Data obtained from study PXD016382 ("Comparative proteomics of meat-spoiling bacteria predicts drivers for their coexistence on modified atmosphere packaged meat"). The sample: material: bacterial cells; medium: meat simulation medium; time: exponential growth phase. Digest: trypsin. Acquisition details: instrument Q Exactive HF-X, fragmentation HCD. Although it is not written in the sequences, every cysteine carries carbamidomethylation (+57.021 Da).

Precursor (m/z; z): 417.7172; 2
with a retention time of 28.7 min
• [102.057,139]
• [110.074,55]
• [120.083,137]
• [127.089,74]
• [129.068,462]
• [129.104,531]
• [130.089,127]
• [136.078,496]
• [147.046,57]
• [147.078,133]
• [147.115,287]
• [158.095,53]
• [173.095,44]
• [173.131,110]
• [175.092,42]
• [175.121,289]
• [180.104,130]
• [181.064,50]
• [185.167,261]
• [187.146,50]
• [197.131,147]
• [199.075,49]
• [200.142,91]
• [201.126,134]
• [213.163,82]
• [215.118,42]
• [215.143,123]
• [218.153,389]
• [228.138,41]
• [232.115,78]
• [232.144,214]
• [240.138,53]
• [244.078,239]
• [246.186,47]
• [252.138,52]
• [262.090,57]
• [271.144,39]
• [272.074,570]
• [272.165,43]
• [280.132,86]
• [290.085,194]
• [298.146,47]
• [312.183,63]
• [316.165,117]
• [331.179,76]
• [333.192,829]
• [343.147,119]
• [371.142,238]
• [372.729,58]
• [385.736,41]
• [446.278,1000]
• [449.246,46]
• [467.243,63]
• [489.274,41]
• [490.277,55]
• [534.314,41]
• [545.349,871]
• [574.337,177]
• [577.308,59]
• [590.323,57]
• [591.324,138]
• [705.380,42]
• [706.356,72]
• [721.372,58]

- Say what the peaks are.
  175.121 (y1), 232.144 (y2), 333.192 (y3), 446.278 (y4), 545.349 (y5), 705.380 (y6), 290.085 (b2), 158.095 (y1-NH3), 215.118 (y2-NH3), 316.165 (y3-NH3), 272.074 (b2-H2O), 371.142 (b3-H2O), 102.057 (a1), 262.090 (a2), 185.167 (VI-CO internal), 187.146 (IT-CO internal), 197.131 (IT-H2O internal), 213.163 (VI internal), 215.143 (IT internal), 272.165 (ITG internal)

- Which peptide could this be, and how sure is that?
  - ECVITGR (prob. 0.99)

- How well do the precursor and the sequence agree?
  The theoretical value, m/z 417.7105, yields a relative error of +15.9 ppm.